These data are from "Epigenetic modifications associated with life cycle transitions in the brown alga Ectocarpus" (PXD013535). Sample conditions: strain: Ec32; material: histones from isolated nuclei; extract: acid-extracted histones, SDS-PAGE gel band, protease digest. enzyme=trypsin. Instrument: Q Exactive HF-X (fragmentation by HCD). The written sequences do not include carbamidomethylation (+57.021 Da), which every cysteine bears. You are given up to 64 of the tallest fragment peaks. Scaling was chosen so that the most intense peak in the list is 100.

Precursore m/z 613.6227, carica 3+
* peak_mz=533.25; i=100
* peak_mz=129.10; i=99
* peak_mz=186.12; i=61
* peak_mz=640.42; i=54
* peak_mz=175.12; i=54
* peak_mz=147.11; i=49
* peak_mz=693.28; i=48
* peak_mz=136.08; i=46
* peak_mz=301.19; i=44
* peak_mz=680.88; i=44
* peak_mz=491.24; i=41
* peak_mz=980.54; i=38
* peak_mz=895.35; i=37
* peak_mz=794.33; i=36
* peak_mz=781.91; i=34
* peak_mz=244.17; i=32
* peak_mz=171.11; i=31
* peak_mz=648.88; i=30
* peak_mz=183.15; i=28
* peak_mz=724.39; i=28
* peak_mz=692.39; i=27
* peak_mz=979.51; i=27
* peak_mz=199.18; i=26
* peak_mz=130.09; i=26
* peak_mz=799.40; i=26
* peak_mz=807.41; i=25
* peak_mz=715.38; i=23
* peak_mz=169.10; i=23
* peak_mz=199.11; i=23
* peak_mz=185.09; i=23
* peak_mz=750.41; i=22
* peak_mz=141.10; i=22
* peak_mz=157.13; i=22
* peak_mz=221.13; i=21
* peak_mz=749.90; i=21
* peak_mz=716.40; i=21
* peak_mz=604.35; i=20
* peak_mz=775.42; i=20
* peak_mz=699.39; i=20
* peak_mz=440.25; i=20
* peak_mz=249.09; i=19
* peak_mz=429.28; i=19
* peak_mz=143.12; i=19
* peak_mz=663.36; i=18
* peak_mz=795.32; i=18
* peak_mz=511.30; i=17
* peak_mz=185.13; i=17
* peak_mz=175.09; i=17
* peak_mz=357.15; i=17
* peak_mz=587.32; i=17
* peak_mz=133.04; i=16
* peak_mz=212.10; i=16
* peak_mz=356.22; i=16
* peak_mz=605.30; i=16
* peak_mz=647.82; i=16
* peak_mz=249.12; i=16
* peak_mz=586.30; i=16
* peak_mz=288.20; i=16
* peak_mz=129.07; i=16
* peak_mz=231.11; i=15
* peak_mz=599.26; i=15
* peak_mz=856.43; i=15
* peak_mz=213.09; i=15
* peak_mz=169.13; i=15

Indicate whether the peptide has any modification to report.
None to report.

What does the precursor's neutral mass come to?
The neutral mass is 1837.846 Da, from (m/z − 1.00728) × 3.

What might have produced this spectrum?
TPLGAFQTQTTCPTCR
ID confidence: almost certain

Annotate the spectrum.
175.12 → y1
533.25 → y4
693.28 → y5
794.33 → y6
199.11 → b2
440.25 → b5
587.32 → b6
715.38 → b7
799.40 → b8-NH3
171.11 → a2
133.04 → Imm-C(cam)

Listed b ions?
b2, b5, b6 and b7.

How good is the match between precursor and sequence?
Expected m/z 613.6223; deviation +0.6 ppm.

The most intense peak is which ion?
The m/z 533.25 peak is y4, meaning the last 4 residues (PTCR), charge 1+.

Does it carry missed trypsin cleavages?
None present.